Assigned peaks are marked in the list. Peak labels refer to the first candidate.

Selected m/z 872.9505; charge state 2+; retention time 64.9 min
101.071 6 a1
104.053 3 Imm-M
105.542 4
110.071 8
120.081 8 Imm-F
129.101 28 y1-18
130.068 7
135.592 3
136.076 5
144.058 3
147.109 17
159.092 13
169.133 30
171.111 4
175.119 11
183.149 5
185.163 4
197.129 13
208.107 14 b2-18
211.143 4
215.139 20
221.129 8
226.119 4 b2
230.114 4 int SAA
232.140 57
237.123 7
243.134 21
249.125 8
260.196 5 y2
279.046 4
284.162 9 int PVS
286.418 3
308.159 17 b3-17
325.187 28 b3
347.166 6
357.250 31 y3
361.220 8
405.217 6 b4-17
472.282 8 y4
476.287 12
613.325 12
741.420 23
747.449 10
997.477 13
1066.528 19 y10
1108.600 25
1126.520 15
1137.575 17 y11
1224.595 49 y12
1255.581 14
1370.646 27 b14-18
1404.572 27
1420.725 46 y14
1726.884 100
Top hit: QPVPVSAASMSAFDPLK (prob. 99%)
Mods: none | Elemental formula: C78H125N19O24S | Calculated mass: 1743.8866 Da | Error: -0.1 ppm | Backbone bonds with an ion: 8 of 16 | Neutral mass: 1743.886 Da | Residues the ladder does not order: Q1-P2, P4-V5, A8-F13, L16-K17

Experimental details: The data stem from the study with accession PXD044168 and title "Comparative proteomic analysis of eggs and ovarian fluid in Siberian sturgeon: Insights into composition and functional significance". Taxonomy: Acipenser baerii. Digest: trypsin. Instrument | Orbitrap Exploris 480.